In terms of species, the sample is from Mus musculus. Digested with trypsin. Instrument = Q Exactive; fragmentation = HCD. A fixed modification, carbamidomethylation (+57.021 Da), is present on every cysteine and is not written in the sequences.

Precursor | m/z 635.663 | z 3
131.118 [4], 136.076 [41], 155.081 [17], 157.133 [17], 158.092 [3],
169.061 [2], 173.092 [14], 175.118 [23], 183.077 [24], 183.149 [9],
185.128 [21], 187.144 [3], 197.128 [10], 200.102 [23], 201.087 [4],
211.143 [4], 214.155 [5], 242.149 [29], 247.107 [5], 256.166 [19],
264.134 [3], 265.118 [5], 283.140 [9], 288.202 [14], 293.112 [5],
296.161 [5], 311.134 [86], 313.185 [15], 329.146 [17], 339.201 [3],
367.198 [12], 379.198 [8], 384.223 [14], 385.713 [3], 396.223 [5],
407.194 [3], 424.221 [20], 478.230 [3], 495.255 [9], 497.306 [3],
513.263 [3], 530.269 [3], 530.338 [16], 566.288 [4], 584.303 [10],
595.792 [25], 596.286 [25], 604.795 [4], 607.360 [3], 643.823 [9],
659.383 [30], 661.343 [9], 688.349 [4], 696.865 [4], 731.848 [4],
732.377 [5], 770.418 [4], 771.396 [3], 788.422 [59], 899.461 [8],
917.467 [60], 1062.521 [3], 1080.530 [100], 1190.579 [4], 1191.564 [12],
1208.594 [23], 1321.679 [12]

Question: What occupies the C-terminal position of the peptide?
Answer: That is arginine (R).

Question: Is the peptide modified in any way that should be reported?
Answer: Yes. To be listed: a diglycine remnant of ubiquitin on K13.

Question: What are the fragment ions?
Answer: y(1) (175.12) | y(2) (288.20) | y(3) (530.34) | y(4) (659.38) | y(5) (788.42) | y(6) (917.47) | y(7) (1080.53) | y(8) (1208.59) | y(8)++ (604.80) | y(9) (1321.68) | y(9)++ (661.34) | y(10)++ (696.87) | y(11)++ (732.38) | b(2) (201.09) | b(3) (329.15) | b(5) (513.26) | b(6) (584.30) | y(1)-NH3 (158.09) | y(5)-H2O (770.42) | y(5)-NH3 (771.40) | y(5)-H2O++ (385.71) | y(6)-H2O (899.46) | y(7)-H2O (1062.52) | y(8)-H2O (1190.58) | y(8)-NH3 (1191.56) | y(8)-H2O++ (595.79) | y(8)-NH3++ (596.29) | y(10)-NH3++ (688.35) | b(2)-H2O (183.08) | b(3)-H2O (311.13) | b(4)-H2O (424.22) | b(5)-H2O (495.26) | b(6)-H2O (566.29) | a(2) (173.09) | LA-CO internal (157.13) | LA internal (185.13) | AQ internal (200.10) | QL-CO internal (214.16) | QL internal (242.15) | LAA internal (256.17) | YE-CO internal (265.12) | YE internal (293.11) | AQL internal (313.19) | AQLA internal (384.22) | Y immonium (136.08)

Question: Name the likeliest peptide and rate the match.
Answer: EAQLAALQYEEEK(+114.04)IR
Confidence: near certain, 99%
Next best: none close

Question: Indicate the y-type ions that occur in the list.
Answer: y1, y2, y3, y4, y5, y6, y7, y8, y9, y10 and y11.